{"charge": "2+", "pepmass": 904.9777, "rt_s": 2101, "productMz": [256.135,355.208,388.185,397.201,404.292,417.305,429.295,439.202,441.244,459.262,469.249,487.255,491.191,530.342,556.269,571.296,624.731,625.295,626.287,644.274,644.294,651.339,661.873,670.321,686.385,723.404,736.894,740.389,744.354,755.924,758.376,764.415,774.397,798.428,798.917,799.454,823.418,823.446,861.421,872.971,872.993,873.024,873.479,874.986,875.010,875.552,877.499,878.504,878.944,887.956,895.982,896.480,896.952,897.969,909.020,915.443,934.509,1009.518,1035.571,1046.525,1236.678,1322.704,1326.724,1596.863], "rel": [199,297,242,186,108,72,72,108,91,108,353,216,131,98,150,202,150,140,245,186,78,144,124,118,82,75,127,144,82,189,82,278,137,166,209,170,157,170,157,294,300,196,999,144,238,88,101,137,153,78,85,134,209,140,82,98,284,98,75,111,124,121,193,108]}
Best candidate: VNSSVSSLTGLM(ox)SNIRK [confident, 99%]
Calculated mass: 1807.9462 Da
Explained intensity: 28%
Source protein: BPI fold containing family A, member 2C (BSP30C, Q0PH99)
Species: Bos taurus
Cleavage: one end was not made by the enzyme
Marked peaks: 530.34 = y4+; 764.42 = y6+; 877.50 = y7+; 934.51 = y8+; 1035.57 = y9+; 1322.70 = y12+; 661.87 = y12++; 798.43 = y15++; 388.19 = b4+; 487.26 = b5+; 774.40 = b8+; 469.25 = b5-H2O+; 556.27 = b6-H2O+; 644.29 = b7-NH3+; 915.44 = b10-NH3+; 823.42 = b16-NH3++; 459.26 = a5+; 895.98 = p-H2O++; 896.48 = p-NH3++

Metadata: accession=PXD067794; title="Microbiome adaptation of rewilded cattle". The origin of the sample is Bos taurus. The study examines the gut microbiome of a herd of rewilded cattle foraging on forest plants, grasses and seaweeds, using metagenomics, metaproteomics and plant DNA sequencing. Faecal samples from one collection period were analysed by metaproteomics to see which forages are digested and how microbial functions look. Recorded for this sample: material: feces; setting: rewilded free-ranging herd, forest and coastal foraging; extract: microbial cell protein, in-gel tryptic digest. Proteolytic enzyme: trypsin. Tandem mass spectra were obtained on timsTOF Pro.